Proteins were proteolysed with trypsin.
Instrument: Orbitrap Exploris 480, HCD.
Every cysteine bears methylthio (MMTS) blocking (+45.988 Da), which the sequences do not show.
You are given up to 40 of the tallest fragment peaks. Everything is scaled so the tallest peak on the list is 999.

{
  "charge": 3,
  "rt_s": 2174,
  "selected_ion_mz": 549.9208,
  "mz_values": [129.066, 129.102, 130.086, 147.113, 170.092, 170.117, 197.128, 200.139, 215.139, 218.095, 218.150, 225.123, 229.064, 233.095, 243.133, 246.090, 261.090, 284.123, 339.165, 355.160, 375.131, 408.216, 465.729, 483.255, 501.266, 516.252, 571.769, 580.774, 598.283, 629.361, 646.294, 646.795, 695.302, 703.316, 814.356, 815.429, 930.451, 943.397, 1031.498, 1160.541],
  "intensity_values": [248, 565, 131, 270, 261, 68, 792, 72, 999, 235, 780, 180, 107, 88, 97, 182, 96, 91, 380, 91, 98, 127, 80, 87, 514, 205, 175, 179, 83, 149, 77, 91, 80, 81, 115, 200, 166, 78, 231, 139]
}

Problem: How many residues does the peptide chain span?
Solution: The peptide has 15 residues.

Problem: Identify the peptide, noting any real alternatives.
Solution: EINMETDGEKPADAK
Conf.: 0.99

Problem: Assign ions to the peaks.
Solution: 147.113 = y1, 218.150 = y2, 501.266 = y5, 629.361 = y6, 815.429 = y8, 408.216 = y8^2+, 930.451 = y9, 465.729 = y9^2+, 1031.498 = y10, 516.252 = y10^2+, 1160.541 = y11, 580.774 = y11^2+, 646.294 = y12^2+, 703.316 = y13^2+, 243.133 = b2, 129.102 = y1-18, 130.086 = y1-17, 200.139 = y2-18, 483.255 = y5-18, 571.769 = y11-18^2+, 225.123 = b2-18, 339.165 = b3-18, 215.139 = a2, 218.095 = NM-28 internal, 233.095 = ME-28 internal, 246.090 = NM internal, 261.090 = ME internal, 284.123 = PAD internal, 355.160 = PADA internal, 375.131 = NME internal, 646.795 = y12^2+ isotope